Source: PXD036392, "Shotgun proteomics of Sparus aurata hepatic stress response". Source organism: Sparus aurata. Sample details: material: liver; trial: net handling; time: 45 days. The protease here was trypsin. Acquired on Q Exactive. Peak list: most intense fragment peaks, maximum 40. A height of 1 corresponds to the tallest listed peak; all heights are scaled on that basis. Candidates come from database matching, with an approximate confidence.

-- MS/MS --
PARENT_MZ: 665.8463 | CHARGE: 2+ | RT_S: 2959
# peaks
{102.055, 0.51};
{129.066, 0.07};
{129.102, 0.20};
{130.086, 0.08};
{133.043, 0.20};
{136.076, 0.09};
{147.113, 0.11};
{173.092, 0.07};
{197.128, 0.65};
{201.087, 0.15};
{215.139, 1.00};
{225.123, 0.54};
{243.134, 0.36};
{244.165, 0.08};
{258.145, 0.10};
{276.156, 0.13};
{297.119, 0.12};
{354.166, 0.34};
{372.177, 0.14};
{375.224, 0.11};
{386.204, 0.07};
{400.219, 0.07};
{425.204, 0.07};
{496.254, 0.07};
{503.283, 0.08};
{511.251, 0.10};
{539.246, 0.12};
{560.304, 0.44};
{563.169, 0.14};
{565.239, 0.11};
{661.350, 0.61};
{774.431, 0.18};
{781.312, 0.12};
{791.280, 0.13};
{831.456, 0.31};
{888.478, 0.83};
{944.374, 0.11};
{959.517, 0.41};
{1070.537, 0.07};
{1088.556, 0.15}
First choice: ELEAGGLTGGAVEK (near certain, 99%)
Elemental formula: C56H95N15O22 | Backbone bonds with an ion: 11 of 13 | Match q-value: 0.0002 | From protein: Glucose-6-phosphate isomerase (GPI, A0A671TJT3) | Location: 460-473 | Species: Sparus aurata | Order not shown by the fragments: E1-L2, G10-A11
Labelled peaks: 102.06 a1, 129.07 internal AG, 129.10 y1-H2O, 130.09 y1-NH3, 147.11 y1, 173.09 internal EA-CO, 201.09 internal EA, 215.14 a2, 225.12 b2-H2O, 243.13 b2, 258.15 y2-H2O, 276.16 y2, 354.17 b3-H2O, 372.18 b3, 375.22 y3, 425.20 b4-H2O, 503.28 y5, 539.25 b6-H2O, 560.30 y6, 661.35 y7, 774.43 y8, 831.46 y9, 888.48 y10, 959.52 y11, 1088.56 y12